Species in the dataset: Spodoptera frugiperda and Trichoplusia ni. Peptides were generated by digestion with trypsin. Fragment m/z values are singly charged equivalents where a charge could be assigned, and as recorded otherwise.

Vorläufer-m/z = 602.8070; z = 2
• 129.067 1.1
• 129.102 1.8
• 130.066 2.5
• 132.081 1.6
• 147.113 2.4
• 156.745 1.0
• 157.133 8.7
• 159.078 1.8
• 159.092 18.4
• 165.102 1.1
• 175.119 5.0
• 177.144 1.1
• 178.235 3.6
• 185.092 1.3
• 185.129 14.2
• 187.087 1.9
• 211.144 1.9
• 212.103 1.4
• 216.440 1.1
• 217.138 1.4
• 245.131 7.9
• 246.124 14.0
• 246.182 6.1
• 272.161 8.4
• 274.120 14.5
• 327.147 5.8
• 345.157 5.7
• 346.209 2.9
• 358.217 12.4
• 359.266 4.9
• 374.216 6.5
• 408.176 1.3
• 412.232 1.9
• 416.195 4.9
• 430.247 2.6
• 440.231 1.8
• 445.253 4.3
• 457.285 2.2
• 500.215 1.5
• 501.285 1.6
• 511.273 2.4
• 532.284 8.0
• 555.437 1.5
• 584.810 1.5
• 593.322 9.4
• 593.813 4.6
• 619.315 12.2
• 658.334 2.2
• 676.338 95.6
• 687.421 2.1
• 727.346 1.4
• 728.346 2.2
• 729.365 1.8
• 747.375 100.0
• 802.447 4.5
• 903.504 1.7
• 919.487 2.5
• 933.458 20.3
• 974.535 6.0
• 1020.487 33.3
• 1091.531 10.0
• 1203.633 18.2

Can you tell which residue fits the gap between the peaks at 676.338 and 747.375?
gap=71.037; residue=alanine (A); residue mass=71.037

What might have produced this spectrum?
LASWAGSSAGAAR
Confidence: high, 99%
Also possible: none close

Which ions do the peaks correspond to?
175.119	y1
374.216	y4
445.253	y5
532.284	y6
619.315	y7
676.338	y8
747.375	y9
933.458	y10
1020.487	y11
1091.531	y12
185.129	b2
272.161	b3
658.334	y8-H2O
729.365	y9-H2O
440.231	b4-H2O
511.273	b5-H2O
157.133	a2
129.067	internal-AG
159.078	internal-AS
246.124	internal-SW-CO
274.120	internal-SW
327.147	internal-ASW-H2O
345.157	internal-ASW
416.195	internal-ASWA
159.092	W immonium

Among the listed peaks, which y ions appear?
y1, y4, y5, y6, y7, y8, y9, y10, y11 and y12.

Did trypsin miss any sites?
None.

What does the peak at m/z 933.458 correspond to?
m/z 933.458 is due to y10, that is, the last 10 residues (WAGSSAGAAR), charge 1+.